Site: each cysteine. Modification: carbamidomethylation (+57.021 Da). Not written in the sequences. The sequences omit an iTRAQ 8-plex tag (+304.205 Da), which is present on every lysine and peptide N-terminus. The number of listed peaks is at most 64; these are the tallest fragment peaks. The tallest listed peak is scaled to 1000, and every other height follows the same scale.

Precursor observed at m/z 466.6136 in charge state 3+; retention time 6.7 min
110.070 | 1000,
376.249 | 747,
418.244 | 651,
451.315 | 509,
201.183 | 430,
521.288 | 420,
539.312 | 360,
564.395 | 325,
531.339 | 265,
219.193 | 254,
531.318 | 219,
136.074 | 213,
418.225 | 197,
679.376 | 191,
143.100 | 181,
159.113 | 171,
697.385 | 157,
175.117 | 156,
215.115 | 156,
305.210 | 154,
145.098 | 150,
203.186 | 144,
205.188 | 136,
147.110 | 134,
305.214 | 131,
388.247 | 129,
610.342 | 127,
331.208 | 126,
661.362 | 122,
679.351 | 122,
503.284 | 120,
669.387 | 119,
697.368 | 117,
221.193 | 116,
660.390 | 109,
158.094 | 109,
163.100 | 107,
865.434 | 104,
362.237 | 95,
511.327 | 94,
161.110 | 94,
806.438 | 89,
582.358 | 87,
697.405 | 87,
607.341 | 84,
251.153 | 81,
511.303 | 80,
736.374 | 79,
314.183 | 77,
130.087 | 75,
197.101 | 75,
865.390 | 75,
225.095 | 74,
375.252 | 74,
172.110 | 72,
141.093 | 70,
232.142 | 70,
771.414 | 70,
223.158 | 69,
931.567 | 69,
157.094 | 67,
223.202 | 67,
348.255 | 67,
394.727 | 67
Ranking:
  AYASHLK (99%)
PTMs: only the fixed ones | Elemental formula: C50[13C]14H104N16[15N]2O16 | Theoretical neutral mass: 1396.8288 Da | Mass error: -7.0 ppm | Explained intensity: 39% | Bonds covered: 6 of 6 | Residues whose order the peaks leave open: none
Matched peaks:
- y1, 451.315
- y2, 564.395
- b1, 376.249
- b2, 539.312
- b3, 610.342
- b4, 697.385
- y6-NH3++, 503.284
- b4-H2O, 679.376
- a1, 348.255
- a2, 511.327
- a3, 582.358
- a4, 669.387
- imm. H, 110.070
- imm. Y, 136.074
- cleaved tag, 305.210

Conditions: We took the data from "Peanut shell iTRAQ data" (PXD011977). Sample from Arachis hypogaea. Sample conditions: run type: fraction series; material: shell; extract: high-pH reversed-phase peptide fraction; itraq channels: mixed treatment conditions. Proteolysis was carried out with trypsin. Note that the instrument was TripleTOF 5600.